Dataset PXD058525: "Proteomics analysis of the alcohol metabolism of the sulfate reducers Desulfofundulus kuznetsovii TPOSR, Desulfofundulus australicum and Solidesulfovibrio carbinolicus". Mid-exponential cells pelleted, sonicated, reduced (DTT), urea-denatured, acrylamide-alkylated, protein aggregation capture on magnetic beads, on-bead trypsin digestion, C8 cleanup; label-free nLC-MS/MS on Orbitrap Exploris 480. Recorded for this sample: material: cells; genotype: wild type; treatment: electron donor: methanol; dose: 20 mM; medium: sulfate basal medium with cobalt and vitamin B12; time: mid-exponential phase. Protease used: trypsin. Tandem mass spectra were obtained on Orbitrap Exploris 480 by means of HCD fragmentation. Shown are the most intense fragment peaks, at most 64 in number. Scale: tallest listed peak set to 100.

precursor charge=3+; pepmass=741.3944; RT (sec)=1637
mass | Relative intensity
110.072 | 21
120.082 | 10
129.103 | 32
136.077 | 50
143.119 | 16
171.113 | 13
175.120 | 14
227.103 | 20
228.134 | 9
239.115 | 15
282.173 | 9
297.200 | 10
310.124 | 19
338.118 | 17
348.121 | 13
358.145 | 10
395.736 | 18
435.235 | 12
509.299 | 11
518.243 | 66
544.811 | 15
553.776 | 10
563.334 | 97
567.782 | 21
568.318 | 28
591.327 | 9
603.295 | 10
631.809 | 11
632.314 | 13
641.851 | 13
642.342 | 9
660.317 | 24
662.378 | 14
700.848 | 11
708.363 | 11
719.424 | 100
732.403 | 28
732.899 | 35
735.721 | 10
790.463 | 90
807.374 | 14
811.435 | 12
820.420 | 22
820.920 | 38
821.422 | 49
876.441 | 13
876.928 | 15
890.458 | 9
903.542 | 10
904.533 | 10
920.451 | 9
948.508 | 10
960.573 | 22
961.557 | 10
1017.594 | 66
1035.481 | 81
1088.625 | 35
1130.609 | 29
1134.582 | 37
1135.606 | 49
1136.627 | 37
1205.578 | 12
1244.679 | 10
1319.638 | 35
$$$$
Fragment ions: 563.334 -> y4, 282.173 -> y4^2, 719.424 -> y6 +GV, 790.463 -> y7 +A, 395.736 -> y7^2, 903.542 -> y8 +L, 960.573 -> y9 +G, 1017.594 -> y10 +G, 509.299 -> y10^2, 1088.625 -> y11 +A, 544.811 -> y11^2, 807.374 -> b7, 920.451 -> b8 +L, 1035.481 -> b9 +D, 518.243 -> b9^2, 567.782 -> b10^2 +V, 1205.578 -> b11 +A, 603.295 -> b11^2, 631.809 -> b12^2 +G, 1319.638 -> b13 +G, 660.317 -> b13^2, 129.103 -> y1-H2O, 821.422 -> b17-H2O^2, 171.113 -> a2, 735.721 -> precursor-NH3^3, 227.103 -> internal-PE, 228.134 -> internal-LN, 110.072 -> imm H, 136.077 -> imm Y, 632.314 -> b12^2 M+1
Proposed peptide: TPEHLNDLDVAGGLAGVPYRK
Certainty: very high, 99%
Next best: none close
Mods: none
Elemental formula: C98H156N28O31
Theoretical neutral mass: 2221.1491 Da
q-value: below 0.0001
Measured neutral mass: 2221.161 Da
Residues whose order the peaks leave open: T1-D7, G16-V17, P18-K21